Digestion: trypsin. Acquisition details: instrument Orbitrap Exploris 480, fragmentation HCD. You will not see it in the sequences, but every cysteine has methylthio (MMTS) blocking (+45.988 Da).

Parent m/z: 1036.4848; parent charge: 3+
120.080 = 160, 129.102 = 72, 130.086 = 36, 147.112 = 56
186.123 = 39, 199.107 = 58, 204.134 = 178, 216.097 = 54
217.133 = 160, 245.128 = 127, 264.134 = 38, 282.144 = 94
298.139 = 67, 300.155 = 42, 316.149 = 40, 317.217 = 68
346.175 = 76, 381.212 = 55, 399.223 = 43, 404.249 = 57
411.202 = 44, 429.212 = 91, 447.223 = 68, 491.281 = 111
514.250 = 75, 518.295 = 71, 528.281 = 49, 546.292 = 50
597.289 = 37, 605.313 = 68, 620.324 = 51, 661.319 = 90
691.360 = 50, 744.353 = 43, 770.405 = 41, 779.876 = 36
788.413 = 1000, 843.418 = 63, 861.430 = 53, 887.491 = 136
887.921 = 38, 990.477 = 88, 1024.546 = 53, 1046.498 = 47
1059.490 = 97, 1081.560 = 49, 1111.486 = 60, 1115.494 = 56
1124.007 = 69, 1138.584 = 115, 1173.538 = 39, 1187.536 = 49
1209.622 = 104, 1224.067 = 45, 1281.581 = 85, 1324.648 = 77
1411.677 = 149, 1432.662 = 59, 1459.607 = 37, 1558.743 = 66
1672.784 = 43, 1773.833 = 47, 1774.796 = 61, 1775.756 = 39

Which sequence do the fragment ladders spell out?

A precursor at m/z 1036.4848 with charge 3+ means a neutral mass of 3106.433 Da.

With water plus a proton (19.018) as the starting point, the y ladder from the C-terminus reads:
y1 147.112: +128.094 = K
y2 204.134: +57.022 = G
y3 317.217: +113.083 = L/I
y4 404.249: +87.032 = S
y5 491.281: +87.032 = S
y6 620.324: +129.043 = E
y7 691.360: +71.036 = A
y8 788.413: +97.053 = P
y10 1024.546: +236.133 = a gap (could be H + V, in either order)
y11 1081.560: +57.014 = G
y12 1138.584: +57.024 = G
y13 1209.622: +71.038 = A
y14 1324.648: +115.026 = D
y15 1411.677: +87.029 = S
y16 1558.743: +147.066 = F
y17 1672.784: +114.041 = N
y18 1773.833: +101.049 = T
Intact peptide (MH+) less the final y ion: 1333.61 = unidentified residues

From a start of one proton (1.007), the b ions read from the N-terminal end:
b2 245.128: +244.121 = a gap (could be F + P, or L/I + M, in either order)
b3 346.175: +101.047 = T
b4 447.223: +101.048 = T
b5 546.292: +99.069 = V
b6 661.319: +115.027 = D
b8 861.430: +200.111 = a gap (could be L/I + S, or T + V, in either order)
b9 990.477: +129.047 = E

The complement of y 1773.833 lies 344.14 from b 990.477: unidentified residues

These singly charged ions give only part of the sequence: <244.121>TTVD<200.111>E<344.14>TNFSDAGG<236.133>PAESSLGK. Each L may be isoleucine.

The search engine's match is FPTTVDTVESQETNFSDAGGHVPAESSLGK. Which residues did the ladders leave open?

244.121 = FP (calculated 244.121)
200.111 = TV (calculated 200.116)
344.14 = SQE (calculated 344.133)
236.133 = HV (calculated 236.127)
Calculated mass 3106.437 Da; observed 3106.433 Da.

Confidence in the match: 99%
Marked peaks: y8 = 788.413; y2 = 204.134; a2 = 217.133; imm F = 120.080; y15 = 1411.677; b2 = 245.128; y12 = 1138.584; y5 = 491.281; y13 = 1209.622; y21^2+ = 1059.490; int. PTT-18 = 282.144; b4-18 = 429.212; b6 = 661.319; b9 = 990.477; y25^2+ = 1281.581; y14 = 1324.648; b3 = 346.175; int. PTTVD = 514.250; y1-18 = 129.102; a5 = 518.295; y22^2+ = 1124.007; y3 = 317.217; y13^2+ = 605.313; b4 = 447.223; int. PAE = 298.139; y16 = 1558.743; b8-18 = 843.418; int. PT = 199.107; y4 = 404.249; y1 = 147.112; y22-17^2+ = 1115.494; int. SQ = 216.097; y10 = 1024.546; b8 = 861.430; y6 = 620.324; b5 = 546.292; y7 = 691.360; y11 = 1081.560; b5-18 = 528.281; y18 = 1773.833; y24^2+ = 1224.067; int. PTTV = 399.223; b7-18 = 744.353; y17 = 1672.784; int. PTT = 300.155; y8-18 = 770.405; int. TVD = 316.149; y23^2+ = 1173.538; y2-18 = 186.123; y16^2+ = 779.876; y1-17 = 130.086